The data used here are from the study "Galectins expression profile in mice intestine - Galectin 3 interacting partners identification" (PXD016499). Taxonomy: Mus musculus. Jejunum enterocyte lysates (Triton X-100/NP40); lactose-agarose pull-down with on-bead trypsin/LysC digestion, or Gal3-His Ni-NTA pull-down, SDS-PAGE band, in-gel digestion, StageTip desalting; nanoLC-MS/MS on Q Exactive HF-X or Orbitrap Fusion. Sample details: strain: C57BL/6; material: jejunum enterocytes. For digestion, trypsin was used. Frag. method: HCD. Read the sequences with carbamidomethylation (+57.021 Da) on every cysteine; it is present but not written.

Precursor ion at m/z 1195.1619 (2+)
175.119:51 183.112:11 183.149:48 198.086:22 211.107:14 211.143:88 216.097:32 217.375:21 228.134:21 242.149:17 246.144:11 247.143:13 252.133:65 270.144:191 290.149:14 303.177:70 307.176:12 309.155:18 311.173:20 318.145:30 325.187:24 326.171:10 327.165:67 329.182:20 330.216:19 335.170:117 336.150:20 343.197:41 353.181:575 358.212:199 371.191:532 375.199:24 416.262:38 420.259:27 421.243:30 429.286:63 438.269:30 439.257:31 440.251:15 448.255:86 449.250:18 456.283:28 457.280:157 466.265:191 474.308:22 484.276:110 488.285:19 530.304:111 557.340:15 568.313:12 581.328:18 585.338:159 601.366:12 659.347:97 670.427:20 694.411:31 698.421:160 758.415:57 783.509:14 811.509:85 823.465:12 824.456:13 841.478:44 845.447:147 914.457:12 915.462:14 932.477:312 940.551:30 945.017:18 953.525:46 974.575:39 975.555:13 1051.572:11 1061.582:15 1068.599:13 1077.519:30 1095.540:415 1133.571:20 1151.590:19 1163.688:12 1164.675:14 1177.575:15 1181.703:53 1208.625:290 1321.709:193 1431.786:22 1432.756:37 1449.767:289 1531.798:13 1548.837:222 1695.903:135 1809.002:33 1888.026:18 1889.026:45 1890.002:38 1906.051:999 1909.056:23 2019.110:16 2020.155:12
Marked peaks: y1+ at 175.119, y2+ at 303.177, y3+ at 416.262, y4+ at 530.304, y5+ at 659.347, y6+ at 758.415, y7+ at 845.447, y8+ at 932.477, y9+ at 1095.540, y10+ at 1208.625, y11+ at 1321.709, y12+ at 1449.767, y13+ at 1548.837, y14+ at 1695.903, y15+ at 1809.002, y16+ at 1906.051, y16++ at 953.525, y17+ at 2019.110, b2+ at 270.144, b3+ at 371.191, b4+ at 484.276, b5+ at 581.328, b6+ at 694.411, b7+ at 841.478, b8+ at 940.551, b9+ at 1068.599, y13-NH3+ at 1531.798, y16-H2O+ at 1888.026, y16-NH3+ at 1889.026, y16-NH3++ at 945.017, b2-H2O+ at 252.133, b3-H2O+ at 353.181, b4-H2O+ at 466.265, b7-H2O+ at 823.465, b7-NH3+ at 824.456, b9-NH3+ at 1051.572, b10-H2O+ at 1163.688, b10-NH3+ at 1164.675, a2+ at 242.149, a3+ at 343.197, a4+ at 456.283, internal IP-CO at 183.149, internal NT-H2O at 198.086, internal IP at 211.143, internal NT at 216.097, internal VQ at 228.134, internal FV at 247.143, internal NTI-H2O at 311.173, internal NTI at 329.182, internal PLF at 358.212, internal FVQ at 375.199, internal PLFV at 457.280, internal LFVQ at 488.285, internal PLFVQ at 585.338, internal PLFVQL at 698.421
Peptide: (+42.01)-LNTIPLFVQLLYSSVENIQR, 60% / none of these, 40%